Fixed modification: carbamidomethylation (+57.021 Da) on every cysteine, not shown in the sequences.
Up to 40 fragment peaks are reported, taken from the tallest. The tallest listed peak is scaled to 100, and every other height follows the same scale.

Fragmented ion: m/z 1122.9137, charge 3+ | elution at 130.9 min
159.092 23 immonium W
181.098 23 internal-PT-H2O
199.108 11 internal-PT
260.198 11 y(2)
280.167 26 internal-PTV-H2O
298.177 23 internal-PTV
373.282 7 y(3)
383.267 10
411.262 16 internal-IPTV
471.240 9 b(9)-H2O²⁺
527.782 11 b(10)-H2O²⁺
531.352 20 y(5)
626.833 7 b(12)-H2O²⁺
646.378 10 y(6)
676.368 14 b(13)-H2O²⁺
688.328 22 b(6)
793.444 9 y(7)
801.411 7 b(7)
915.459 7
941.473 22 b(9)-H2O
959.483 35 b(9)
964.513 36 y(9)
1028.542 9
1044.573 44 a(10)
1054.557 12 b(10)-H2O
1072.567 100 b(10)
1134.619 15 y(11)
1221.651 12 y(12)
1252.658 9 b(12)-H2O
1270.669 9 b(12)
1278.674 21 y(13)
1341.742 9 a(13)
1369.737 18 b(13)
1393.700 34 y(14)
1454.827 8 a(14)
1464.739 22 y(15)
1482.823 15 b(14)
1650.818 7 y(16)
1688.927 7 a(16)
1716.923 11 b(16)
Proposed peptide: TVRDTDLGTIPTVIYAWAN(deam)GSGIGNFDSALLK (high, 99%)
PTMs: deamidation on N19
Chemical formula: C151H236N38O49
Intensity explained: 96%
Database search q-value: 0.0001
Protein match: Autotransporter beta-domain protein (HMPREF0397_1283, D5RDJ8)
Residues: 297-328
Species: Fusobacterium nucleatum

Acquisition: Source species: Fusobacterium nucleatum subsp. nucleatum ATCC 23726. Sample details: strain: ATCC 23726; material: cells; genome: NZ_CP028109.1. Enzyme used for proteolysis: trypsin. Spectra from Orbitrap Fusion, fragmentation method HCD.